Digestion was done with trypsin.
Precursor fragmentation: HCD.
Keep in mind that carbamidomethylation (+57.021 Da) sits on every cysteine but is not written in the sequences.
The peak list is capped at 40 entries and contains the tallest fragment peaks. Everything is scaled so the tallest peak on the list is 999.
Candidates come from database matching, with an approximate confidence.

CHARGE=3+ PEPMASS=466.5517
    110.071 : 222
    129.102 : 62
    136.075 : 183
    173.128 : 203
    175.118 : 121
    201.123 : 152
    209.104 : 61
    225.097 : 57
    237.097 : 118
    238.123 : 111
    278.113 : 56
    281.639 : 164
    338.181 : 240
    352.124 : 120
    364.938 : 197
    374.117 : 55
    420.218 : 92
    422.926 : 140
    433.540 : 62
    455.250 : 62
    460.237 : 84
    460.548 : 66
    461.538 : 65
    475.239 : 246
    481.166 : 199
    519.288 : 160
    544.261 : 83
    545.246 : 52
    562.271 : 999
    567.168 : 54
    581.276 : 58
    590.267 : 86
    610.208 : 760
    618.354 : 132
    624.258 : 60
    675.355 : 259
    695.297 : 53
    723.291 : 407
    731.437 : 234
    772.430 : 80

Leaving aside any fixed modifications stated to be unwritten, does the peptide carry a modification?
Yes. Mods: acetylation on the N-terminus.

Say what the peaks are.
175.118 (y1 +R), 338.181 (y2 +Y), 475.239 (y3 +H), 238.123 (y3²⁺), 562.271 (y4 +S), 281.639 (y4²⁺), 675.355 (y5 +I), 581.276 (y9²⁺), 433.540 (y10³⁺ +H), 237.097 (b2 +[Acetyl]-GH), 352.124 (b3 +D), 481.166 (b4 +E), 610.208 (b5 +E), 723.291 (b6 +L), 544.261 (y4-H2O), 545.246 (y4-NH3), 209.104 (a2), 695.297 (a6), 460.548 (p-H2O³⁺), 173.128 (int IS-CO), 201.123 (int IS), 225.097 (int SH), 374.117 (int DEE), 110.071 (immonium H), 136.075 (immonium Y)

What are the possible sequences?
[Acetyl]-GHDEELISHYR (confident, 99%)